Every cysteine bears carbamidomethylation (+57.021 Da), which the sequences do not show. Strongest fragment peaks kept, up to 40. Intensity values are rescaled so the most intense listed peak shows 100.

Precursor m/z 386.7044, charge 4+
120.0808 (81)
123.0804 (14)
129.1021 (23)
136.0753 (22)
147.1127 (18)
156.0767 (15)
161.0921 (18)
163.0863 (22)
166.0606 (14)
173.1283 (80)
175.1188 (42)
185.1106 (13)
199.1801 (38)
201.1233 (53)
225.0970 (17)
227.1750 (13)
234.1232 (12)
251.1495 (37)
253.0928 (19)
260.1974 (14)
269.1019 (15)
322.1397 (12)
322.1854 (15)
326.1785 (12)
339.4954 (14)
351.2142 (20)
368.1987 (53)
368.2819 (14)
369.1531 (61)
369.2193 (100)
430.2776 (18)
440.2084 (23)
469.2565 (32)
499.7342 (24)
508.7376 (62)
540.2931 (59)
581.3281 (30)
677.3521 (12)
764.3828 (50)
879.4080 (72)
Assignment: TSLLLHN[+0.9840]SHAFFR - 99%
Modifications: deamidation on N7
Chemical formula: C71H106N20O19
Calculated monoisotopic mass: 1542.7943 Da
Mass error: -3.8 ppm
Explained intensity: 40%
Bonds covered: 8 of 12
Observed mass: 1542.788 Da
Order taken from the database: T1-L5
Ions assigned: {"120.0808": "imm. F", "879.4080": "y7", "508.7376": "y8^2", "540.2931": "y4", "764.3828": "y6", "175.1188": "y1", "469.2565": "y3", "499.7342": "y8-H2O^2", "440.2084": "y7^2", "161.0921": "a2", "322.1854": "y2", "339.4954": "y8^3", "677.3521": "y5"}

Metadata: Species of origin: Homo sapiens. Experimental condition: run type: fraction series; strain: HEK293; material: cells; dose: 250 µg peptide; fraction: 06. The protease used was trypsin. These are HCD spectra.